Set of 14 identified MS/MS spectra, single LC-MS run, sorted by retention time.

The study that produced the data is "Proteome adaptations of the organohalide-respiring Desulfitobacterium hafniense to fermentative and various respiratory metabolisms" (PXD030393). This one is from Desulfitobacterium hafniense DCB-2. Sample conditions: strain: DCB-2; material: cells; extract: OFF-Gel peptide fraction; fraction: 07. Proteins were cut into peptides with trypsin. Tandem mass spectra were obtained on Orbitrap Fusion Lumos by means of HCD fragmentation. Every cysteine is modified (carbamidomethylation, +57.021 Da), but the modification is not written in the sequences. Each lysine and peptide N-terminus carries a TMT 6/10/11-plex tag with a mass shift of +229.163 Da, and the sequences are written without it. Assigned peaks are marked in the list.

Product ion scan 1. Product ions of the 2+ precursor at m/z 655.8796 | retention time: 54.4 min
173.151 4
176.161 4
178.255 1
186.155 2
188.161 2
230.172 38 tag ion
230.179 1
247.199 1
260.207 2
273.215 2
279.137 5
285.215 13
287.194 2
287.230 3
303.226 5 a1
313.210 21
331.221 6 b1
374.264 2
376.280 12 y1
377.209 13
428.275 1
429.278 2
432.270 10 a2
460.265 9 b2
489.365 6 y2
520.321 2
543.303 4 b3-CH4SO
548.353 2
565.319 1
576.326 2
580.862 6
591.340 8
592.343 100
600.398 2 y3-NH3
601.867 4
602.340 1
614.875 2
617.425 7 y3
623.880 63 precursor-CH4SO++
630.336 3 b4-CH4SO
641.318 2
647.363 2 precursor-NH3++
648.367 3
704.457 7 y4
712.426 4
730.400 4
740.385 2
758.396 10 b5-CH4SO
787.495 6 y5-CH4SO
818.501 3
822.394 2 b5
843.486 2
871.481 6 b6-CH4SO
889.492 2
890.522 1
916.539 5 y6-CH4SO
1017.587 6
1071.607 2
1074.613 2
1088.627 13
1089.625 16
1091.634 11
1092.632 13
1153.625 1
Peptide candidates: {"TEM(ox)SQIK": "90%"}
Monoisotopic mass: 1309.7317 Da
Precursor error: +9.8 ppm
Bond coverage: 6 of 6

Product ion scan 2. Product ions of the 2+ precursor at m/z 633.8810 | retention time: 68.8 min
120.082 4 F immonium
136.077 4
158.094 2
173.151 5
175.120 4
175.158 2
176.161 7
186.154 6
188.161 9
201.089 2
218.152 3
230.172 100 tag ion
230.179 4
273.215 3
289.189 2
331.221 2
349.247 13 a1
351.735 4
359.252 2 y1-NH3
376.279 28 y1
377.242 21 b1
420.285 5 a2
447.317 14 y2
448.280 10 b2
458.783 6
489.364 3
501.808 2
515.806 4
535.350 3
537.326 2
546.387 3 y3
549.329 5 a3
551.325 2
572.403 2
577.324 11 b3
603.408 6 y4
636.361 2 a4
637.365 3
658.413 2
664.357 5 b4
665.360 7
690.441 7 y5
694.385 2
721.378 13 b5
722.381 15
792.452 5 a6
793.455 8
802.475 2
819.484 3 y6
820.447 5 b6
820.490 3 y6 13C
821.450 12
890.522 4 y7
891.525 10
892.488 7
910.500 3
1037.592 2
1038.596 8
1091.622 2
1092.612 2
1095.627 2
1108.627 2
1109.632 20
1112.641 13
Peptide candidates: {"FAESGVAK": "99%"}
Monoisotopic mass: 1265.7385 Da
Precursor error: +7.0 ppm
Bond coverage: 7 of 7

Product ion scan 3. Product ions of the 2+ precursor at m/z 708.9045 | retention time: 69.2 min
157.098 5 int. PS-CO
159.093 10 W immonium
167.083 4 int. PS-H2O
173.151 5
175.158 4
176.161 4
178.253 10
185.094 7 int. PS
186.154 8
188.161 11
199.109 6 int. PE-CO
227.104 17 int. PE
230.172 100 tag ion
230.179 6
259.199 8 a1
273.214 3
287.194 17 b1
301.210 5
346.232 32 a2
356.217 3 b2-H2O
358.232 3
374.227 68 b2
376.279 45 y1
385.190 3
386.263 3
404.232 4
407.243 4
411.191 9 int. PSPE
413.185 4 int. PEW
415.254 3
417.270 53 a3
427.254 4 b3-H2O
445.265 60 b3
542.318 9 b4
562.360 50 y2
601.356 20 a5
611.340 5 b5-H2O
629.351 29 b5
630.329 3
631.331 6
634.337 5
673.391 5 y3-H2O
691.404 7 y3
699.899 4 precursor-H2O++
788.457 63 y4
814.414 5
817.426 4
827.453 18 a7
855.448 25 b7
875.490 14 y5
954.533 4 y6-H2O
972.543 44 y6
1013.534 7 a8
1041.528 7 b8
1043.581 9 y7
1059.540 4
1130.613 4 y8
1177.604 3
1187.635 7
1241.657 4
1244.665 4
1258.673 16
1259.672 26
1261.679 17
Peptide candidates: {"GSAPSPEWK": "99%"}
Monoisotopic mass: 1415.7815 Da
Precursor error: +9.2 ppm
Bond coverage: 8 of 8

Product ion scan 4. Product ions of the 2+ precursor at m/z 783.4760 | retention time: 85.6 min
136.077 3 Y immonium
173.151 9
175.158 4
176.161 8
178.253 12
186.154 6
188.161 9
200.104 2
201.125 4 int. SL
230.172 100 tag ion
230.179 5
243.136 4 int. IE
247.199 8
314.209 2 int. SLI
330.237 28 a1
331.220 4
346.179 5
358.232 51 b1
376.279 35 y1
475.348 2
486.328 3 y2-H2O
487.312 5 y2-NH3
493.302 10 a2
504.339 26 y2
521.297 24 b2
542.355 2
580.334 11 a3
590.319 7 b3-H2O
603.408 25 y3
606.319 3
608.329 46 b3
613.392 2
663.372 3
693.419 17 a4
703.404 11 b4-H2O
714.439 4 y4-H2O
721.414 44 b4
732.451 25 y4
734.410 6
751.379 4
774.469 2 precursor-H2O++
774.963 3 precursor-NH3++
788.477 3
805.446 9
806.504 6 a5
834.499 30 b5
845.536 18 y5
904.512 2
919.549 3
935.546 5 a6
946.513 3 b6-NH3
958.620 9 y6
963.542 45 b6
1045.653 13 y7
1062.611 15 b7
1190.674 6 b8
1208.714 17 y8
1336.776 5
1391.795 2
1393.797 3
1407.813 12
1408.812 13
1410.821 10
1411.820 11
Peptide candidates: {"QYSLIEVQK": "99%"}
Monoisotopic mass: 1564.9230 Da
Precursor error: +9.2 ppm
Bond coverage: 8 of 8

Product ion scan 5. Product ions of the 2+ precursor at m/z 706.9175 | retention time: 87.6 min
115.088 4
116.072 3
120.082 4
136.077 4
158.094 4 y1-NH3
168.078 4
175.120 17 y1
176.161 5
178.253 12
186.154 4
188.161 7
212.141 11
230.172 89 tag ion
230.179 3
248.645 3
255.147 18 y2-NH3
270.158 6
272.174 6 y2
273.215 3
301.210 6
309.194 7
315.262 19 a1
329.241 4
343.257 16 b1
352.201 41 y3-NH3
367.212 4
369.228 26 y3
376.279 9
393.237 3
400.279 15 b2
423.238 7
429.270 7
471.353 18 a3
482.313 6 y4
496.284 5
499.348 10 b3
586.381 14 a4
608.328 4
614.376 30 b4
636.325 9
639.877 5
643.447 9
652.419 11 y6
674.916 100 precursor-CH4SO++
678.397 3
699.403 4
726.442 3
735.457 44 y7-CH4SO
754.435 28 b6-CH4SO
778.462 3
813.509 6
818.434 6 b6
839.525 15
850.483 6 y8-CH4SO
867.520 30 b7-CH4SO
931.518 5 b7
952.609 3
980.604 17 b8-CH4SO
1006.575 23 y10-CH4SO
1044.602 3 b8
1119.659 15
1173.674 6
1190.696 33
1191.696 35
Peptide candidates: {"LGVDM(ox)GILPPR": "99%"}
Monoisotopic mass: 1411.8060 Da
Precursor error: +10.2 ppm
Bond coverage: 10 of 10

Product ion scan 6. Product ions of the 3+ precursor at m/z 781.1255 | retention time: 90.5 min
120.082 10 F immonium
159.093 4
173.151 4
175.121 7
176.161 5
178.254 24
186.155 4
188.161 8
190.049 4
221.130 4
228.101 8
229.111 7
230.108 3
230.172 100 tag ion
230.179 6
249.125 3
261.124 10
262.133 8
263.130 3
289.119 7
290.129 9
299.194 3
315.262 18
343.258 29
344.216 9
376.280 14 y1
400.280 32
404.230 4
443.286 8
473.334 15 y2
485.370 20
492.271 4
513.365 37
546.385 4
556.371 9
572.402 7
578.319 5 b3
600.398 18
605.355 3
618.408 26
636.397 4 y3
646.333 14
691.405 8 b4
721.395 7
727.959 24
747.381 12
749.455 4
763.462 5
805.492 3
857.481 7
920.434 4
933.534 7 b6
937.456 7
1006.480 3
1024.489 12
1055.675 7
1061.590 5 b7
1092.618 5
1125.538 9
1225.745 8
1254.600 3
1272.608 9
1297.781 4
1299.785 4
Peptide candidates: {"FNSLIEQETGKYPK": "90%"}
Monoisotopic mass: 2340.3298 Da
Precursor error: +10.6 ppm
Bond coverage: 7 of 13

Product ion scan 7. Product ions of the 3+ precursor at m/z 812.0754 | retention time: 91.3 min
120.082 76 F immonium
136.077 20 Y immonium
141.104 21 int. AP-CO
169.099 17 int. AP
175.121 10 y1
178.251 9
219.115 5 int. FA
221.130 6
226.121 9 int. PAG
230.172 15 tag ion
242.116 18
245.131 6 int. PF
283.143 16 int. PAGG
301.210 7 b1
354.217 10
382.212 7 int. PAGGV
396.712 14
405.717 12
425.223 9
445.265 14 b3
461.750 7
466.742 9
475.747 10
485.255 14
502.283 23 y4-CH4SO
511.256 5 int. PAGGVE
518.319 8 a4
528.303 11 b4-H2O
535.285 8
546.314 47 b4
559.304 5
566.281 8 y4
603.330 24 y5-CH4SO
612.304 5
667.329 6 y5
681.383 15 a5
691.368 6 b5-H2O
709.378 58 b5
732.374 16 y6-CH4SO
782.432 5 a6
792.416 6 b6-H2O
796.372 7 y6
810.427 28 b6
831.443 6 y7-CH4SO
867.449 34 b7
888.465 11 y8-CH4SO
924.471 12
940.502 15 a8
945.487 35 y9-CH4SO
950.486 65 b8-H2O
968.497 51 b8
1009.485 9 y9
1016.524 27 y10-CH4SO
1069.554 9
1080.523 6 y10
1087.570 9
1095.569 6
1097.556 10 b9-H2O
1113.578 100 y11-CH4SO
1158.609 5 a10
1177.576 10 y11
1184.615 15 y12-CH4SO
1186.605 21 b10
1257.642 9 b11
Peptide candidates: {"AGSTYTGTFAAPAGGVETPFM(ox)R": "99%"}
Monoisotopic mass: 2433.1838 Da
Precursor error: +8.5 ppm
Bond coverage: 15 of 21

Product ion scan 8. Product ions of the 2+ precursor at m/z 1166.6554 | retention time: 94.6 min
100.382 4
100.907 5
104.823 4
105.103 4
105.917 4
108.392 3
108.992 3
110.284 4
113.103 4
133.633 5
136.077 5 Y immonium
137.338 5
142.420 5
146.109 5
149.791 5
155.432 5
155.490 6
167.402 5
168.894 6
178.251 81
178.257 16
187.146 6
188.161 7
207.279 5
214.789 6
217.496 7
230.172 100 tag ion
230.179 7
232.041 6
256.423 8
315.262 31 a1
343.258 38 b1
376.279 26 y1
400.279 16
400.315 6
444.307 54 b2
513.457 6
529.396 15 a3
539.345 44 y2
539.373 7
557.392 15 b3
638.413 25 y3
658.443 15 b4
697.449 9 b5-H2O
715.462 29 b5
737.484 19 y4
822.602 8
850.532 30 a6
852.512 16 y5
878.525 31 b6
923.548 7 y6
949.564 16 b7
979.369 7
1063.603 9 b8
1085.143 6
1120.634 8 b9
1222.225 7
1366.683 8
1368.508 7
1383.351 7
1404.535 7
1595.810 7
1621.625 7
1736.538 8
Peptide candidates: {"ITITGYANGTSTADVVYK": "99%"}
Monoisotopic mass: 2331.2728 Da
Precursor error: +10.1 ppm
Bond coverage: 15 of 17

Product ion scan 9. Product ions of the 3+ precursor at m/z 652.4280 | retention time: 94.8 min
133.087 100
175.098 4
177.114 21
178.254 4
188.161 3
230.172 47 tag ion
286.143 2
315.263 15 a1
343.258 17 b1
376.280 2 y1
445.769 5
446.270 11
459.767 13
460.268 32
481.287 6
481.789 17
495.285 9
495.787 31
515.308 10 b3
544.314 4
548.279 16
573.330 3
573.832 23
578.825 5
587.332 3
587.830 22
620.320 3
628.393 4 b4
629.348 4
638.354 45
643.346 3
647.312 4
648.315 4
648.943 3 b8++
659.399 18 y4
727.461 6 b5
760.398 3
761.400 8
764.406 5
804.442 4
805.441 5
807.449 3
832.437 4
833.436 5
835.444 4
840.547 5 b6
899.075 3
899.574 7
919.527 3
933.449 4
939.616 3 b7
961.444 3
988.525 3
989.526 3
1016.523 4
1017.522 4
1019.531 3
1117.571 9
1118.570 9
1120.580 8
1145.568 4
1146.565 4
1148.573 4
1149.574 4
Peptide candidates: {"IGDIVLVKPGEK": "90%"}
Monoisotopic mass: 1954.2435 Da
Precursor error: +9.5 ppm
Bond coverage: 8 of 11

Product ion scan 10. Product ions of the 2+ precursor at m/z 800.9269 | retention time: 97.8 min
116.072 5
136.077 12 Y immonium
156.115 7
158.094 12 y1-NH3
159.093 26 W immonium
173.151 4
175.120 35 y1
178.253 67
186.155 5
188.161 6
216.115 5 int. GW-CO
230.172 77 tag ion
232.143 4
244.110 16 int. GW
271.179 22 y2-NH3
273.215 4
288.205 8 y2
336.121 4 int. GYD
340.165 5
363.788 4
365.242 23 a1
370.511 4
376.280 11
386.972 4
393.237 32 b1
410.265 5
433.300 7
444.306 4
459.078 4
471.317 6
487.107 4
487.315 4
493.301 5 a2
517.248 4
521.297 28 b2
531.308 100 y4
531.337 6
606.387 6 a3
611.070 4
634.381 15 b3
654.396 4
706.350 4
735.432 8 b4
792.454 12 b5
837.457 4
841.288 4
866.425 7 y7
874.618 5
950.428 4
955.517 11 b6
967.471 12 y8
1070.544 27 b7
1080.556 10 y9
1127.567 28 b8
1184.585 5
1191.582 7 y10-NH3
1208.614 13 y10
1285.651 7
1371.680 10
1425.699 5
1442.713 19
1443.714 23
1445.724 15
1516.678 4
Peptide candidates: {"YQLTGYDGWLR": "99%"}
Monoisotopic mass: 1599.8248 Da
Precursor error: +9.0 ppm
Bond coverage: 10 of 10

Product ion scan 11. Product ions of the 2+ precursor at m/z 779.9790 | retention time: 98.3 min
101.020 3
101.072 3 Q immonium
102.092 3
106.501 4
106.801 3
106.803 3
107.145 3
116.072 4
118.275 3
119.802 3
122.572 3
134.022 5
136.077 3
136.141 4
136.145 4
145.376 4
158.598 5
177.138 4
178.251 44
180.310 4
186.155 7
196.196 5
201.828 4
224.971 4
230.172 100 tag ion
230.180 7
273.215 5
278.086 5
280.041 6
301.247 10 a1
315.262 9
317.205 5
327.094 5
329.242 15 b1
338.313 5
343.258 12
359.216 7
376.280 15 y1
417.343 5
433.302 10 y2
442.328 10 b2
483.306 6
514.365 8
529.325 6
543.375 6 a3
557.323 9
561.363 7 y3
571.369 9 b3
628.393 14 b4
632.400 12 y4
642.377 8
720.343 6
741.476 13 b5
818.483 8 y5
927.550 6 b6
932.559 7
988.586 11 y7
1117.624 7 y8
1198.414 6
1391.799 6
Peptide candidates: {"VIEGLWAQGK": "99%"}
Monoisotopic mass: 1557.9285 Da
Precursor error: +9.6 ppm
Bond coverage: 9 of 9

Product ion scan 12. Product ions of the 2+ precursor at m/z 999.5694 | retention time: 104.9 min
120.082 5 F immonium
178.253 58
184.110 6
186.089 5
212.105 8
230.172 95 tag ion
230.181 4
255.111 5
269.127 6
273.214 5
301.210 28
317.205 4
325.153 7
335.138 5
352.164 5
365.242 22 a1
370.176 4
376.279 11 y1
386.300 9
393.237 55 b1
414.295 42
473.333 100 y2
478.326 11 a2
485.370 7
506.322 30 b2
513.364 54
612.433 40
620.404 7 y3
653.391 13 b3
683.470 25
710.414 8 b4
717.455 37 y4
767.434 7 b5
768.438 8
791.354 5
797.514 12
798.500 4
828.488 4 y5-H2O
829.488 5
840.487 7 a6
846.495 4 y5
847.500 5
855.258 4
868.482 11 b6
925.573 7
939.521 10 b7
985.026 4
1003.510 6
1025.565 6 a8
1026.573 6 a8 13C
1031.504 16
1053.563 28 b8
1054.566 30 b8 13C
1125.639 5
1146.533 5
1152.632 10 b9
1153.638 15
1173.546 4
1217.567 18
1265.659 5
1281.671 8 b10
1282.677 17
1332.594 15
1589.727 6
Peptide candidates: {"YIFGGTANVEPFPK": "99%"}
Monoisotopic mass: 1997.1028 Da
Precursor error: +10.7 ppm
Bond coverage: 13 of 13

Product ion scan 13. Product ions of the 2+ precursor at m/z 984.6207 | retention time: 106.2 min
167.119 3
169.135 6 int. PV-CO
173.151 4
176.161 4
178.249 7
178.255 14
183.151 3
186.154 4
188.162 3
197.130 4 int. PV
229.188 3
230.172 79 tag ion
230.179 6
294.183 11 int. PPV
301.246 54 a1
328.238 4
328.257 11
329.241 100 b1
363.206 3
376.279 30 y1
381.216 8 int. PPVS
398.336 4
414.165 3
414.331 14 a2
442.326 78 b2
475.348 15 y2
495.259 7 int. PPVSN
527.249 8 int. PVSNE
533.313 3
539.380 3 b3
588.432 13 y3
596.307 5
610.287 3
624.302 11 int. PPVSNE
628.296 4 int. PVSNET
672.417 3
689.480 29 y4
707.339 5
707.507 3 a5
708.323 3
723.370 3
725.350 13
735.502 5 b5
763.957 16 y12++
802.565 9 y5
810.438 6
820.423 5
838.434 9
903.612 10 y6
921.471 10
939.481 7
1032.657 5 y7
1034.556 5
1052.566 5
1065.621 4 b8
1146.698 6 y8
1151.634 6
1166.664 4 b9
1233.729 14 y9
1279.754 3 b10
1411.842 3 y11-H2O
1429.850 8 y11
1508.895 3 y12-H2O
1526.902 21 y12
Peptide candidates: {"VLPPVSNETITLVK": "99%"}
Monoisotopic mass: 1967.2073 Da
Precursor error: +9.9 ppm
Bond coverage: 12 of 13

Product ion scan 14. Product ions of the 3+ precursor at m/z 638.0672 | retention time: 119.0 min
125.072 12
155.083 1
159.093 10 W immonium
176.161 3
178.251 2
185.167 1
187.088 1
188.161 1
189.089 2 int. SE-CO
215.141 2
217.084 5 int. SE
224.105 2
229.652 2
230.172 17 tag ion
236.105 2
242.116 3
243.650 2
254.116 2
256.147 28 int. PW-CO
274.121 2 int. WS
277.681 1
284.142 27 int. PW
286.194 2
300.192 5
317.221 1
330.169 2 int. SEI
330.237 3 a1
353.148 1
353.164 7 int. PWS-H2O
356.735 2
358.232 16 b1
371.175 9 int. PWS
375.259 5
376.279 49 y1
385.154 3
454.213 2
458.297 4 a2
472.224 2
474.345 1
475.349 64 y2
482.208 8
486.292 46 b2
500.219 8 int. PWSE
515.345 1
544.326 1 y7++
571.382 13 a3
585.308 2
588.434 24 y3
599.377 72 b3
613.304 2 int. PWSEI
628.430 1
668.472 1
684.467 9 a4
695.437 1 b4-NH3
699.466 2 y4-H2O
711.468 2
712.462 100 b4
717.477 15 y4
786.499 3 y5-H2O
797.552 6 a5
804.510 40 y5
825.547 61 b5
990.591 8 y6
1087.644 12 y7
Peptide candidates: {"QQLLIPWSEIVK": "99%"}
Monoisotopic mass: 1911.1599 Da
Precursor error: +10.4 ppm
Bond coverage: 11 of 11